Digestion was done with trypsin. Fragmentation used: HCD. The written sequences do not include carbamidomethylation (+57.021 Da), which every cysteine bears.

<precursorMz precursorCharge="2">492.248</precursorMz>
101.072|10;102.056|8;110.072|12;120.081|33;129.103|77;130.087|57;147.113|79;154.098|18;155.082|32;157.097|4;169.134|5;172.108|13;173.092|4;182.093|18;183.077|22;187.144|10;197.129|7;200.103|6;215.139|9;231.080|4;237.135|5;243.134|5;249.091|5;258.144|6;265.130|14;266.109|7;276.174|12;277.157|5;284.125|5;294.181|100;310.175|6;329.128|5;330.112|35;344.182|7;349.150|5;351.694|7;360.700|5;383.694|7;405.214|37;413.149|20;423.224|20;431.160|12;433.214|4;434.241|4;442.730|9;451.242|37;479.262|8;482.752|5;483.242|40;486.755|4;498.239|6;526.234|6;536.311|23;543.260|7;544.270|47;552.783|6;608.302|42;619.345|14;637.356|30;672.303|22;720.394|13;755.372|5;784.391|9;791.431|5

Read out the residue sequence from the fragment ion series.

Precursor m/z 492.248 at 2+ works out to 982.481 Da neutral mass.

In the y series, reading runs from the C-terminus and begins at water plus a proton (19.018):
y1 147.113: +128.095 = K
y2 294.181: +147.068 = F
y3 423.224: +129.043 = E
y4 536.311: +113.087 = L/I
y5 637.356: +101.045 = T
y6 784.391: +147.035 = M(+15.99)
Taking the last y ion from MH+ leaves 199.10 = possibly A + Q

These steps get as far as <gap 199.10>M[Oxidation]TLEFK, leaving the gaps open. L = Leu or Ile.

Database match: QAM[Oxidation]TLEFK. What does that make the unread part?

The gap of 199.10 is QA, calculated 199.096.
Total: 982.479 Da calculated, 982.481 Da from the precursor.

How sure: secure
Peaks accounted for:
* 101.072 = a1
* 102.056 = imm. E
* 120.081 = imm. F
* 129.103 = y1-H2O
* 130.087 = y1-NH3
* 147.113 = y1
* 172.108 = a2
* 182.093 = b2-H2O
* 183.077 = b2-NH3
* 187.144 = int. TL-CO
* 197.129 = int. TL-H2O
* 200.103 = b2
* 215.139 = int. TL
* 231.080 = int. M[Oxidation]T-H2O
* 243.134 = int. LE
* 249.091 = int. M[Oxidation]T
* 277.157 = y2-NH3
* 294.181 = y2
* 310.175 = y5-H2O++
* 329.128 = b3-H2O
* 330.112 = b3-NH3
* 344.182 = int. TLE
* 383.694 = y6-H2O++
* 405.214 = y3-H2O
* 423.224 = y3
* 431.160 = b4-NH3
* 433.214 = int. AM[Oxidation]TL
* 483.242 = p-H2O++
* 536.311 = y4
* 543.260 = b5-H2O
* 619.345 = y5-H2O
* 637.356 = y5
* 672.303 = b6-H2O
* 720.394 = y6-CH4SO
* 784.391 = y6
* 791.431 = y7-CH4SO